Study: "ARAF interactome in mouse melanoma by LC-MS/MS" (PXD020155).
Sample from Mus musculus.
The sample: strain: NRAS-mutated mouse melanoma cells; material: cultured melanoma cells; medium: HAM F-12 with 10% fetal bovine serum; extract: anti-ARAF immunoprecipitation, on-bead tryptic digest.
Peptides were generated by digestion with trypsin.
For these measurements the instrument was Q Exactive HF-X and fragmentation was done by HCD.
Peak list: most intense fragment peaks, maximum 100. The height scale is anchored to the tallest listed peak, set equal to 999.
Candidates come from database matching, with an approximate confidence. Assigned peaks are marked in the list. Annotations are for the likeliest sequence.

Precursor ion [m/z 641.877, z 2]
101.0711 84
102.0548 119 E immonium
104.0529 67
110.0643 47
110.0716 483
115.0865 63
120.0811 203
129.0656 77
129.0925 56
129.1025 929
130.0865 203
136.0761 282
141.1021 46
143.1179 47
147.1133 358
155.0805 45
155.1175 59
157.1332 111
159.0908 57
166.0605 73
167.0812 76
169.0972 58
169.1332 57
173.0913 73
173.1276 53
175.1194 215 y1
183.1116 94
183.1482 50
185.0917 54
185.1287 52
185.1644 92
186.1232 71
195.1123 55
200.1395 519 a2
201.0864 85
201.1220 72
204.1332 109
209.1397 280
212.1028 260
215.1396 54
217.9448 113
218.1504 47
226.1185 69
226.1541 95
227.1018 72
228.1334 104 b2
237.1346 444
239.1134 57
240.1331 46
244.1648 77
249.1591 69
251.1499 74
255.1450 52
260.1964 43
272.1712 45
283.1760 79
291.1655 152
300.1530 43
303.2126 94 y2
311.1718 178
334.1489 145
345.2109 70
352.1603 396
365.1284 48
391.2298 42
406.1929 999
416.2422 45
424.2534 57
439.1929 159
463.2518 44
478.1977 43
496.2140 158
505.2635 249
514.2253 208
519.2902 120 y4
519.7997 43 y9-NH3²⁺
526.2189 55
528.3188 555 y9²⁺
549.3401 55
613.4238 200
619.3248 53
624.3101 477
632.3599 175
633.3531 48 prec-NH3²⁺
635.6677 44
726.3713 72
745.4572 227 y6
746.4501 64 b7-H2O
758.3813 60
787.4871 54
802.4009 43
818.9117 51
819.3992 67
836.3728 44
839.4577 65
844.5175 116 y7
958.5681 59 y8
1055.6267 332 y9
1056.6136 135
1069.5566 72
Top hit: NLPNVIISEKR
Probability: 99%
Other candidates: none found
PTMs: none; Monoisotopic mass: 1281.7405 Da; Bonds covered: 7 of 10; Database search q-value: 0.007; Observed mass: 1281.739 Da